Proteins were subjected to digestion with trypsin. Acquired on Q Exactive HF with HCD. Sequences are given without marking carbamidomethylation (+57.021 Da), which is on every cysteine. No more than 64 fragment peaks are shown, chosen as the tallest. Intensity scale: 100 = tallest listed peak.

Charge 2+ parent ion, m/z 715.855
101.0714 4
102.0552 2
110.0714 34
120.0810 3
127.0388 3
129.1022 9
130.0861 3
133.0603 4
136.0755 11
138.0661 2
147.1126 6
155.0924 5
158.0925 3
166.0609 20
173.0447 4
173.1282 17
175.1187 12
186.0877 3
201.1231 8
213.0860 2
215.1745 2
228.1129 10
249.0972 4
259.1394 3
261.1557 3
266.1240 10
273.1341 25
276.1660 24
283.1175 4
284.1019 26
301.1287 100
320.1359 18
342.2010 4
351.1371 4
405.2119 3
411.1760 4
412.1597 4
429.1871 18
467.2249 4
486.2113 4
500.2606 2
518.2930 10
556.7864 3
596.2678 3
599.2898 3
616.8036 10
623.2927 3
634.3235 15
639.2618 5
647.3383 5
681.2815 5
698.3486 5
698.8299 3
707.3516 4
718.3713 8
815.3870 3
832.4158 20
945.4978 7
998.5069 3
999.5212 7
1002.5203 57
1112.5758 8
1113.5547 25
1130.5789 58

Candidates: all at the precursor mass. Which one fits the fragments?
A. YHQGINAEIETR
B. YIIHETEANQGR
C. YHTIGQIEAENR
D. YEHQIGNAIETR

Option A: YHQGINAEIETR.

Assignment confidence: 0.99
Ion assignments: {"y1": 175.1187, "y2": 276.1660, "y3": 405.2119, "y4": 518.2930, "y5": 647.3383, "y6": 718.3713, "y7": 832.4158, "y8": 945.4978, "y9": 1002.5203, "y10": 1130.5789, "y11++": 634.3235, "b2": 301.1287, "b3": 429.1871, "b4": 486.2113, "b5": 599.2898, "y1-NH3": 158.0925, "y2-NH3": 259.1394, "y7-NH3": 815.3870, "y10-H2O": 1112.5758, "y10-NH3": 1113.5547, "y10-H2O++": 556.7864, "b2-H2O": 283.1175, "b3-H2O": 411.1760, "b3-NH3": 412.1597, "a2": 273.1341, "int(QG)": 186.0877, "int(HQ)": 266.1240, "Imm-Q": 101.0714, "Imm-E": 102.0552, "Imm-H": 110.0714, "Imm-Y": 136.0755}